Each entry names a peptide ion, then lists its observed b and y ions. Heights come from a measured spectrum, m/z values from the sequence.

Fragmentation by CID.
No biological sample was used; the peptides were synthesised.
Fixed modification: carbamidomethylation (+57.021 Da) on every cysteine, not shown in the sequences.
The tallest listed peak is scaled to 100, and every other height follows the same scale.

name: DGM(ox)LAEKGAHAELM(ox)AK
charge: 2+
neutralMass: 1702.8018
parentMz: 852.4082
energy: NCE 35
mz: [320.091, 365.185, 433.175, 445.208, 472.237, 478.269, 504.212, 513.737, 536.284, 549.256, 600.806, 607.312, 633.255, 636.324, 670.319, 678.349, 692.866, 743.837, 761.350, 766.384, 779.355, 794.895, 815.408, 818.371, 886.445, 889.408, 943.467, 1026.467, 1071.562, 1097.504, 1200.604, 1226.547, 1271.641, 1339.631, 1384.725, 1486.667, 1557.704]
intensity: [8, 6, 3, 1, 1, 12, 8, 1, 3, 3, 2, 10, 14, 5, 6, 14, 4, 10, 8, 5, 28, 100, 15, 5, 7, 9, 46, 9, 25, 7, 14, 14, 7, 8, 1, 1, 1]
ion: ["b3", "y3", "b4", "b9^2", "y9^2", "y4", "b5", "b10^2", "y10^2", "b11^2", "y11^2", "y5", "b6", "y12^2", "b13^2", "y6", "y13^2", "b14^2", "b7", "y14^2", "b15^2", "y15^2", "y7", "b8", "y8", "b9", "y9", "b10", "y10", "b11", "y11", "b12", "y12", "b13", "y13", "b14", "b15"]

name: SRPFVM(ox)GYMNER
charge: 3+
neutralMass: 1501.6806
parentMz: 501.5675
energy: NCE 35
mz: [171.100, 175.119, 209.606, 244.140, 275.126, 294.169, 304.162, 341.193, 356.658, 367.686, 385.169, 396.197, 418.204, 458.686, 477.729, 488.262, 508.220, 543.249, 549.245, 587.330, 600.270, 630.281, 708.332, 712.308, 734.365, 769.330, 791.387, 916.365, 954.450]
intensity: [2, 9, 4, 11, 30, 4, 6, 2, 17, 100, 16, 19, 54, 67, 82, 15, 1, 35, 94, 45, 9, 26, 7, 19, 15, 67, 14, 9, 6]
ion: ["b3^2", "y1", "y3^2", "b2", "y4^2", "b5^2", "y2", "b3", "y5^2", "b6^2", "y6^2", "b7^2", "y3", "y7^2", "b8^2", "b4", "y8^2", "b9^2", "y4", "b5", "b10^2", "y10^2", "y11^2", "y5", "b6", "y6", "b7", "y7", "b8"]

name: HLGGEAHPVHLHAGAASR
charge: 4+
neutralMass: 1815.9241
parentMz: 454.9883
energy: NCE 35
mz: [167.098, 175.119, 183.100, 202.616, 223.786, 231.127, 247.622, 251.150, 261.480, 262.151, 266.646, 283.140, 300.156, 308.172, 333.188, 335.175, 340.190, 345.842, 351.670, 365.193, 372.540, 383.537, 391.717, 400.196, 404.225, 418.227, 429.223, 441.906, 449.730, 452.902, 460.246, 461.247, 471.909, 484.920, 494.236, 495.588, 503.927, 509.781, 518.260, 519.267, 532.284, 548.278, 558.307, 565.273, 574.802, 626.837, 643.331, 662.355, 669.343, 702.332, 707.360, 726.876, 742.879, 755.387, 778.397, 782.427, 799.385, 898.453, 919.486, 1035.512, 1115.607, 1148.596]
intensity: [1, 3, 1, 1, 3, 1, 1, 36, 1, 2, 3, 1, 1, 1, 5, 30, 1, 1, 38, 1, 42, 2, 10, 2, 7, 11, 85, 100, 5, 1, 11, 39, 9, 1, 35, 18, 12, 6, 36, 13, 58, 3, 97, 34, 37, 5, 7, 2, 13, 14, 1, 1, 1, 1, 1, 4, 1, 4, 1, 1, 1, 1]
ion: ["y3^2", "y1", "b4^2", "y4^2", "y7^3", "y5^2", "b5^2", "b2", "y8^3", "y2", "y6^2", "b6^2", "b9^3", "b3", "y3", "y7^2", "y10^3", "b10^3", "b7^2", "b4", "y11^3", "b11^3", "y8^2", "b8^2", "y4", "y12^3", "b12^3", "y13^3", "b9^2", "b13^3", "y9^2", "y5", "b14^3", "y14^3", "b5", "b15^3", "y15^3", "y10^2", "b10^2", "b16^3", "y6", "b17^3", "y11^2", "b6", "b11^2", "y12^2", "b12^2", "y13^2", "y7", "b7", "b14^2", "y14^2", "b15^2", "y15^2", "b16^2", "y8", "b8", "b9", "y9", "b10", "y11", "b11"]

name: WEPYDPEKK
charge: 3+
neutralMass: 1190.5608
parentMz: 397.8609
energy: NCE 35
mz: [138.108, 147.113, 202.629, 251.155, 275.208, 308.669, 316.129, 390.200, 404.250, 413.182, 438.727, 501.303, 503.248, 523.235, 576.245, 616.330, 691.272, 779.393, 788.325, 876.446, 917.368]
intensity: [1, 1, 1, 34, 4, 1, 16, 1, 1, 1, 100, 6, 3, 3, 1, 1, 4, 1, 1, 1, 1]
ion: ["y2^2", "y1", "y3^2", "y4^2", "y2", "y5^2", "b2", "y6^2", "y3", "b3", "y7^2", "y4", "y8^2", "b8^2", "b4", "y5", "b5", "y6", "b6", "y7", "b7"]

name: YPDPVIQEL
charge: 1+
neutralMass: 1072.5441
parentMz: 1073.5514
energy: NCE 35
mz: [376.150, 389.203, 473.203, 502.287, 572.271, 601.356, 685.356, 698.408, 813.414, 813.435, 910.488, 942.457]
intensity: [6, 4, 17, 5, 31, 8, 81, 67, 64, 64, 7, 100]
ion: ["b3", "y3", "b4", "y4", "b5", "y5", "b6", "y6", "b7", "y7", "y8", "b8"]

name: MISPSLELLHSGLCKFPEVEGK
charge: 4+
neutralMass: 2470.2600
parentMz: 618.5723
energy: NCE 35
mz: [204.134, 216.626, 245.132, 281.148, 311.840, 329.674, 332.164, 333.177, 365.183, 403.208, 421.885, 429.217, 432.245, 467.256, 496.582, 534.277, 547.271, 561.288, 561.305, 605.316, 629.333, 632.324, 633.332, 652.680, 658.341, 675.840, 680.681, 681.691, 689.874, 714.042, 756.718, 775.725, 800.911, 805.409, 833.936, 857.453, 871.459, 907.471, 921.975, 933.504, 978.517, 984.543, 1020.518, 1022.033, 1070.052, 1070.559, 1093.535, 1114.075, 1121.602, 1134.574, 1170.617, 1263.640, 1265.656, 1378.740]
intensity: [2, 1, 16, 1, 1, 1, 8, 2, 1, 3, 1, 1, 1, 1, 2, 2, 3, 1, 1, 12, 1, 2, 1, 2, 7, 4, 1, 10, 1, 100, 5, 3, 3, 5, 2, 1, 1, 1, 4, 1, 1, 1, 1, 2, 1, 1, 1, 1, 1, 1, 1, 1, 1, 1]
ion: ["y2", "y4^2", "b2", "y5^2", "y8^3", "y6^2", "b3", "y3", "y9^3", "y7^2", "y11^3", "b4", "y4", "y8^2", "y13^3", "y14^3", "y9^2", "y5", "b10^2", "b16^3", "b6", "y11^2", "b12^2", "y17^3", "y6", "y12^2", "b18^3", "y18^3", "b13^2", "y19^3", "b20^3", "b21^3", "y14^2", "y7", "b15^2", "y15^2", "b8", "b16^2", "y16^2", "y8", "y17^2", "b9", "b18^2", "y18^2", "b19^2", "y19^2", "y9", "y20^2", "b10", "b20^2", "y21^2", "y11", "b12", "b13"]